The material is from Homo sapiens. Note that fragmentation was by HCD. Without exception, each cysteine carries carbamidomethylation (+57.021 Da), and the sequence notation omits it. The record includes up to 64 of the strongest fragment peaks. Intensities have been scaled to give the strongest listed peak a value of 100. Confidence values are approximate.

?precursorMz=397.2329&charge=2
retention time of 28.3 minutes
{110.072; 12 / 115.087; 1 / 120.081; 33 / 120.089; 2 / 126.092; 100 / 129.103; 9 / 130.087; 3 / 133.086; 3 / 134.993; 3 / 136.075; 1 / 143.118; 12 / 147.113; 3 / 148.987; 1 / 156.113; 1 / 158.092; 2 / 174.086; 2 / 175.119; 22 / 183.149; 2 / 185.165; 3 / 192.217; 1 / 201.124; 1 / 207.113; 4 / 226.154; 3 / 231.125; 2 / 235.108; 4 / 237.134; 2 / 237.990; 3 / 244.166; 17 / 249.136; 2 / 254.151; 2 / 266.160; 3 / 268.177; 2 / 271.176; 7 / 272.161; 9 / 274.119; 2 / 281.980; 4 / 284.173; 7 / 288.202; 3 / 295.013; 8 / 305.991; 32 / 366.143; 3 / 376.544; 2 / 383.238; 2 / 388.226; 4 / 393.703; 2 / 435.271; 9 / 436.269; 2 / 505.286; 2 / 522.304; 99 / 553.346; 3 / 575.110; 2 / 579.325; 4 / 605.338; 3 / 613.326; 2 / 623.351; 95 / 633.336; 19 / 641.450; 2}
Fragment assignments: 120.081 imm. F, 143.118 a1, 158.092 y1-NH3, 175.119 y1, 207.113 int SF-CO, 235.108 int SF, 244.166 a2, 254.151 b2-H2O, 271.176 y2-NH3, 272.161 b2, 288.202 y2, 388.226 prec-H2O++, 435.271 y3, 522.304 y4, 605.338 y5-H2O, 623.351 y5
Proposed peptides:
* [Acetyl]-KTSFLR [0.99]
Theoretical neutral mass: 792.4494 Da; Matched intensity: 55%; Bond coverage: 5 of 5; Order not fixed by the main ion series: none